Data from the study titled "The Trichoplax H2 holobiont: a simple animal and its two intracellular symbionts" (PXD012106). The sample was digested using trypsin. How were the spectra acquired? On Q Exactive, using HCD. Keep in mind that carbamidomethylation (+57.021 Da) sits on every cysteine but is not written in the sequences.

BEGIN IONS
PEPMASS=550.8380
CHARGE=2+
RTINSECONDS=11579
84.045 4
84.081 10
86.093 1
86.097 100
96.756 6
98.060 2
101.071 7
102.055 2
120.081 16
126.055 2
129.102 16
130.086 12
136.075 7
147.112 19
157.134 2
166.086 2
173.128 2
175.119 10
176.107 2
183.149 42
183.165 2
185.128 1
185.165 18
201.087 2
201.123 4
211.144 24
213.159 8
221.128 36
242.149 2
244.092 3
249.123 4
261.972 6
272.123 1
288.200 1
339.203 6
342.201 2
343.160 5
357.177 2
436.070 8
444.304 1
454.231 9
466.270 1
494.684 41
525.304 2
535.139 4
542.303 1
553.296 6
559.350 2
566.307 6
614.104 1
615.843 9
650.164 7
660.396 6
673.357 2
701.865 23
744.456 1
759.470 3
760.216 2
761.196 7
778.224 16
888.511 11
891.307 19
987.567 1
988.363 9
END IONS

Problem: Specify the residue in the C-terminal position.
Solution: Arginine, i.e. R.

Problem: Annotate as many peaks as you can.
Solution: 175.119 y1 +R | 288.200 y2 +L | 559.350 y5 +SAL | 660.396 y6 +T | 759.470 y7 +V | 888.511 y8 +E | 987.567 y9 +V | 213.159 b2 +IV | 342.201 b3 +E | 185.165 a2 | 84.045 imm(E-H2O) | 86.097 imm(L/I) | 102.055 imm(E)

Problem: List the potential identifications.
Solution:
#1 IVEVTSALLR	confident

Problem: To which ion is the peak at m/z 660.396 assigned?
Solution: At m/z 660.396: y6, corresponding to the last 6 residues (TSALLR), charge 1+.

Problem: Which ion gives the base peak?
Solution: At m/z 86.097 the ion is imm(L/I), which denotes the immonium ion of leucine or isoleucine.

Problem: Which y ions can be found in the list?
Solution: y1, y2, y5, y6, y7, y8 and y9.

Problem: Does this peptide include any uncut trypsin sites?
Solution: Count: 0.